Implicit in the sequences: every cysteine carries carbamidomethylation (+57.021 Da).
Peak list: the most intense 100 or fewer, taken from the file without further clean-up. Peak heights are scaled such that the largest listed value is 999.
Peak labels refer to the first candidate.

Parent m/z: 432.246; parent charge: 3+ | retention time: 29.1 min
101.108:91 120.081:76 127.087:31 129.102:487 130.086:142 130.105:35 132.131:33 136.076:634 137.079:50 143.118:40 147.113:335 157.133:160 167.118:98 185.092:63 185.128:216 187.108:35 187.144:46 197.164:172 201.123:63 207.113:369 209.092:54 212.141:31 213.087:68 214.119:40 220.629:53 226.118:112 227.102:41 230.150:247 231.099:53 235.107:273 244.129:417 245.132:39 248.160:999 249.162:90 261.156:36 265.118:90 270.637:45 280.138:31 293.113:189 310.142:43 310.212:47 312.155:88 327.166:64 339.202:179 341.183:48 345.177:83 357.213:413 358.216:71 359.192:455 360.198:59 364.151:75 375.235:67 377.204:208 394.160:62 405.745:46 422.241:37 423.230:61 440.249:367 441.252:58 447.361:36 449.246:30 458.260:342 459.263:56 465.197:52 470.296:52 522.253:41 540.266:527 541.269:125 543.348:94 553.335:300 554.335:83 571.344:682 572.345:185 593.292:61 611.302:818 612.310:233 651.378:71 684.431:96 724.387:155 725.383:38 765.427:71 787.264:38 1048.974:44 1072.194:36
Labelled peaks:
147.113 y1 +K
248.160 y2 +T
377.204 y3 +E
540.266 y4 +Y
270.637 y4 2+
611.302 y5 +A
724.387 y6 +L
244.129 b2 +KD
357.213 b3 +I
458.260 b4 +T
571.344 b5 +L
684.431 b6 +L
129.102 y1-H2O
130.086 y1-NH3
230.150 y2-H2O
359.192 y3-H2O
522.253 y4-H2O
593.292 y5-H2O
226.118 b2-H2O
227.102 b2-NH3
339.202 b3-H2O
440.249 b4-H2O
220.629 b4-H2O 2+
553.335 b5-H2O
101.108 a1
543.348 a5
157.133 internal LA-CO
185.128 internal LA
207.113 internal AY-CO
213.087 internal ET-H2O
231.099 internal ET
235.107 internal AY
265.118 internal YE-CO
293.113 internal YE
364.151 internal AYE
394.160 internal YET
465.197 internal AYET
136.076 imm(Y)
130.105 y1-H2O iso1
137.079 imm(Y) iso1
245.132 b2 iso1
249.162 y2 iso1
358.216 b3 iso1
360.198 y3-H2O iso1
441.252 b4-H2O iso1
459.263 b4 iso1
541.269 y4 iso1
554.335 b5-H2O iso1
572.345 b5 iso1
612.310 y5 iso1
Putative IDs:
1. KDITLLAYETK (99%)
Modifications: none; Elemental formula: C59H99N13O19; Monoisotopic mass: 1293.7180 Da; Explained intensity: 86%; Bonds covered: 9 of 10; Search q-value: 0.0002; Species: Salmo salar; Neutral mass: 1293.716 Da; Stretches of unproven order: K1-D2

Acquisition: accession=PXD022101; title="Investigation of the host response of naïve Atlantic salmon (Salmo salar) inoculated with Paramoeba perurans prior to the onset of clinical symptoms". This sample is of Salmo salar origin. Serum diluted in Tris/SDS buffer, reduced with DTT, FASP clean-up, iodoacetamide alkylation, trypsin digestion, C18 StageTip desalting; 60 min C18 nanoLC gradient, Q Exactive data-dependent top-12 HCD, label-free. Sample conditions: material: blood serum. Proteins were digested with trypsin. How were the spectra acquired? On Q Exactive, using HCD.